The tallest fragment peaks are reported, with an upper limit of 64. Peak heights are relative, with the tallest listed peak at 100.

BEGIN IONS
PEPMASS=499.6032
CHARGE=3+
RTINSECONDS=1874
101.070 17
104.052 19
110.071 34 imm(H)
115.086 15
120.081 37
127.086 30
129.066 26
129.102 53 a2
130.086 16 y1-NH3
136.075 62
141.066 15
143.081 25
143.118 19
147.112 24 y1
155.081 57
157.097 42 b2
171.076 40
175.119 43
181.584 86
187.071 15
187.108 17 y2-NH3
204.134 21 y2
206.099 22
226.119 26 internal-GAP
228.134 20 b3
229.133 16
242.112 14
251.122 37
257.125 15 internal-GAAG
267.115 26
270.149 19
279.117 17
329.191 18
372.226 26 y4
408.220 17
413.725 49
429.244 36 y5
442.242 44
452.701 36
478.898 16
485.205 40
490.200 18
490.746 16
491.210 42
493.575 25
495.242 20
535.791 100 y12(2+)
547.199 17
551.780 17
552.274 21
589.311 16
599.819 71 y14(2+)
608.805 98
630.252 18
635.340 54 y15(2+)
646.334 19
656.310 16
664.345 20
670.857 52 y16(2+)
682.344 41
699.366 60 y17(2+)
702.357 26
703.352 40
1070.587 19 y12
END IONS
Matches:
* VGAAGAPGPHGPVGPAGK (prob. 99%)
Modified residues: none; Matched intensity: 34%; Cleavages seen: 9 of 17; Source protein: Collagen alpha-2(I) chain (COL1A2, P08123); Taxon: Homo sapiens; Measured neutral mass: 1495.788 Da; Specificity: one end was not made by the enzyme; Order taken from the database: G5-A6, P7-V13, P15-A16

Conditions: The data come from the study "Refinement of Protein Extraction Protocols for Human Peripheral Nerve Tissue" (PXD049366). The sample is from Homo sapiens. Sample conditions: material: sural nerve tissue, fresh frozen; extract: 8 M urea, Bioruptor sonication. The peptides come from proteins digested with trypsin. Run on Orbitrap Eclipse, fragmented with HCD.